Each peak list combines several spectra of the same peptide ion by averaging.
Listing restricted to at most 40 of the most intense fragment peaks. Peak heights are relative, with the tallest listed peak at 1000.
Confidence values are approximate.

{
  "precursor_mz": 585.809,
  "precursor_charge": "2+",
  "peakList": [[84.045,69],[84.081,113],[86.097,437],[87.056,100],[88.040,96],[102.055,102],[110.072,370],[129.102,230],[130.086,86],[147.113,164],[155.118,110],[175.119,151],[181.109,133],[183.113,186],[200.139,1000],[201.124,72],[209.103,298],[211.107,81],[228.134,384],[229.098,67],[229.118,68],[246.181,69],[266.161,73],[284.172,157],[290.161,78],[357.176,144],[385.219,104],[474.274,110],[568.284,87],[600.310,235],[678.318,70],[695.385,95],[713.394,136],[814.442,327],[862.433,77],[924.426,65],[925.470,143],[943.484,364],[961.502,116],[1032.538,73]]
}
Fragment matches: 147.113 y(1) +K, 284.172 y(2) +H, 385.219 y(3) +T, 600.310 y(5) +SQ, 713.394 y(6) +L, 814.442 y(7) +T, 943.484 y(8) +E, 228.134 b(2) +NL, 357.176 b(3) +E, 129.102 y(1)-H2O, 130.086 y(1)-NH3, 266.161 y(2)-H2O, 695.385 y(6)-H2O, 925.470 y(8)-H2O, 211.107 b(2)-NH3, 87.056 a(1), 200.139 a(2), 183.113 int. LS-H2O, 201.124 int. LS, 84.045 immonium E-H2O, 84.081 immonium K-NH3, 86.097 immonium L/I, 102.055 immonium E, 110.072 immonium H
Putative peptide: NLETLSQTHK
ID confidence: very strong, 99%
Modifications: none | Calculated mass: 1169.6041 Da | Protein match: tRNA/tmRNA (uracil-C(5))-methyltransferase (trmA, P23003) | Protein's organism: Escherichia coli

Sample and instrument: The biological source of the sample is Escherichia coli. Spectra were acquired by HCD fragmentation.